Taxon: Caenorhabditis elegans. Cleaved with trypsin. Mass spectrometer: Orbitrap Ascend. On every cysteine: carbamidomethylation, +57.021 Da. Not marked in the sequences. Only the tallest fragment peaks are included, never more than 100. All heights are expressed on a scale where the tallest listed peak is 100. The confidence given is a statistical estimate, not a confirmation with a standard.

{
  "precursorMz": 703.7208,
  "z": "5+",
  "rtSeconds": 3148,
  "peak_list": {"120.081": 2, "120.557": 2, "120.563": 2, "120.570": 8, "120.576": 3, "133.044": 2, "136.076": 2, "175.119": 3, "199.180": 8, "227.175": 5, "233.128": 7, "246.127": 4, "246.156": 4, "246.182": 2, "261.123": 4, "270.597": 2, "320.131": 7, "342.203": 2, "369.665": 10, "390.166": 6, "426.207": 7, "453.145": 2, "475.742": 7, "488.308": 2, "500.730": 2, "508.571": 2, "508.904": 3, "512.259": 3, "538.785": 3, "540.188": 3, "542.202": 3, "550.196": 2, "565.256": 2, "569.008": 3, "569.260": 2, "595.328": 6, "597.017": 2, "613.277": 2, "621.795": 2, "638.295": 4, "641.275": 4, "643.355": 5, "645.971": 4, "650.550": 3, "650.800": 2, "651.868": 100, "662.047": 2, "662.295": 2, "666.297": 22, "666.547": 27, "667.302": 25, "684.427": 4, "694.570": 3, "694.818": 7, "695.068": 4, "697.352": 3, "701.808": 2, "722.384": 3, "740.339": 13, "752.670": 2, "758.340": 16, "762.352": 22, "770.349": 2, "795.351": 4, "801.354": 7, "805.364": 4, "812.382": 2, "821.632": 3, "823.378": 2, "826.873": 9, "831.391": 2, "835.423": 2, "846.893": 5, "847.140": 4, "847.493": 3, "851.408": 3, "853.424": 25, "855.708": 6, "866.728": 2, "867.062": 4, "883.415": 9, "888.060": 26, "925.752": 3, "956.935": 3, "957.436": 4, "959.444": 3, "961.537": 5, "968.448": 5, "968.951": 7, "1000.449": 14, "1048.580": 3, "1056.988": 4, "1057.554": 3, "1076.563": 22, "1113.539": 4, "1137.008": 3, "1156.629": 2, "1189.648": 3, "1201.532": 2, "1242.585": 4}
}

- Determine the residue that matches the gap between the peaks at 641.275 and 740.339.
  Peak-to-peak difference 99.064; matches valine (V), residue mass 99.068.

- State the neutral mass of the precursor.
  It comes to 3513.568 Da, via (m/z − 1.00728) × 5.

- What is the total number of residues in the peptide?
  29 residues in total.

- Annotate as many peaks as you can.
  y1 at 175.119, y2 at 246.156, y4 at 512.259, y6 at 770.349, y12(2+) at 762.352, y12(3+) at 508.571, y13(2+) at 826.873, y14(2+) at 883.415, y15(2+) at 956.935, y15(3+) at 638.295, y16(2+) at 1000.449, y16(3+) at 667.302, y17(2+) at 1056.988, y18(2+) at 1137.008, y19(2+) at 1201.532, y19(3+) at 801.354, y20(3+) at 855.708, y21(3+) at 888.060, y22(3+) at 925.752, b5 at 542.202, b6 at 641.275, b7 at 740.339, b8 at 853.424, b9(2+) at 475.742, b10 at 1113.539, b11 at 1242.585, b11(2+) at 621.795, b12(2+) at 701.808, y16-CH4SO(2+) at 968.448, a6 at 613.277, int(PYE) at 390.166, int(YEC) at 453.145, int(PYEC) at 550.196, immonium C(cam) at 133.044, immonium Y at 136.076, y12(3+) M+1 at 508.904, y15(2+) M+1 at 957.436, y16-CH4SO(2+) M+1 at 968.951

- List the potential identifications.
  MTDGHVVLPYECISM[Oxidation]IEPHREAYEEHEAR, 0.99

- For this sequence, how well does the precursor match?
  Calculation gives m/z 703.7223, hence an error of -2.1 ppm.